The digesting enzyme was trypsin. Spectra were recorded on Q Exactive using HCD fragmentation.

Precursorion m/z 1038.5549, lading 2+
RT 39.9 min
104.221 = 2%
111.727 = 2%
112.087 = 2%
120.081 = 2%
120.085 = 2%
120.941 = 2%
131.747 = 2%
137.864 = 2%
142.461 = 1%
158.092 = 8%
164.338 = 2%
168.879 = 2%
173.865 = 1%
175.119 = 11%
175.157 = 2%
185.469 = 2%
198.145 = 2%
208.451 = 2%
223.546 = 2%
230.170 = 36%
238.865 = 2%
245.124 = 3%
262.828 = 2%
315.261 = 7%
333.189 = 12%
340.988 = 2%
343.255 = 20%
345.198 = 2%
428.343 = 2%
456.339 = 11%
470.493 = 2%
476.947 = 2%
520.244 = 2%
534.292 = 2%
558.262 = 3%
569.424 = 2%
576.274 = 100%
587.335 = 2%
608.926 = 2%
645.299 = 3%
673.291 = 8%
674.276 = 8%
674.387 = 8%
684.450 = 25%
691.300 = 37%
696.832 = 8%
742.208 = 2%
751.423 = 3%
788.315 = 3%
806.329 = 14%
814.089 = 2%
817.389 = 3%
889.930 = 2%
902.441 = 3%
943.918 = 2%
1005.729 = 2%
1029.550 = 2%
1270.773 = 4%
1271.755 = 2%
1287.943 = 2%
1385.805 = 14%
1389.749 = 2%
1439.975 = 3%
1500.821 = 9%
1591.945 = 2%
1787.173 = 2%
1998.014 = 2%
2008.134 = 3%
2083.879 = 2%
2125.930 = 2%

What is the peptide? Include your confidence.
[TMT6plex]-LLLDNK[TMT6plex]DDN[Deamidated]GGEASR (99%)

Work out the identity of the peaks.
112.087 → imm(R-NH3)
158.092 → y1-NH3
175.119 → y1
230.170 → tag ion
245.124 → y2-NH3
315.261 → a1
333.189 → y3
343.255 → b1
428.343 → a2
456.339 → b2
558.262 → y6-H2O
569.424 → b3
576.274 → y6
587.335 → int(DNK[TMT6plex])
673.291 → y7-H2O
674.276 → y7-NH3
684.450 → b4
691.300 → y7
696.832 → y11 2+
788.315 → y8-H2O
806.329 → y8
1029.550 → parent-H2O 2+
1270.773 → b7
1385.805 → b8
1500.821 → b9

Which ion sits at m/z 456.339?
Assignment for m/z 456.339: b2, i.e. the first 2 residues (LL), charge 1+.

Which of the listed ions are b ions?
b1, b2, b3, b4, b7, b8 and b9.